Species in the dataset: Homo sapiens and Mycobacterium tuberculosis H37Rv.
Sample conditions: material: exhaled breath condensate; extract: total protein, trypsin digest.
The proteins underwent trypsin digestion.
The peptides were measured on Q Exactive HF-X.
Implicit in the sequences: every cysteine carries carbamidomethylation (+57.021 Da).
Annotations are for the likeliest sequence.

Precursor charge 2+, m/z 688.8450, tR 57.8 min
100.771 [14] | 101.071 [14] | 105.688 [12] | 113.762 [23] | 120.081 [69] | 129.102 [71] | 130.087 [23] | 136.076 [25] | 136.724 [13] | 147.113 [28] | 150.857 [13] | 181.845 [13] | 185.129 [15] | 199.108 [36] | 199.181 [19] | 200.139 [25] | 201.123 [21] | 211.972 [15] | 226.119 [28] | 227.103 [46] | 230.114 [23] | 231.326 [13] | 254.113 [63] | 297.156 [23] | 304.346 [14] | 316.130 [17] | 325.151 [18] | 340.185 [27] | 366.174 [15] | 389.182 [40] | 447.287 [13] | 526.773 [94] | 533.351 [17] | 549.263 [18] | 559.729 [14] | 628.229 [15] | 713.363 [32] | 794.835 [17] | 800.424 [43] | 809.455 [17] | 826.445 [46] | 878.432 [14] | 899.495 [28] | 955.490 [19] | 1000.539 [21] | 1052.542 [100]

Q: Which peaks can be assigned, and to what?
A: 101.071: imm. Q, 120.081: imm. F, 129.102: y1-18, 130.087: y1-17, 136.076: imm. Y, 147.113: y1, 199.108: int(PE-28), 226.119: a3, 227.103: int(PE), 254.113: b3, 297.156: a4, 325.151: b4, 340.185: int(PEL), 526.773: y8^2, 549.263: y4-17, 713.363: y5, 826.445: y6, 955.490: y7, 1052.542: y8

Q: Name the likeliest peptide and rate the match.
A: [Gln->pyro-Glu]-QAAAPELFQQYK, 99%

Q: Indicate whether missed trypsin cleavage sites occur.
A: No missed cleavages.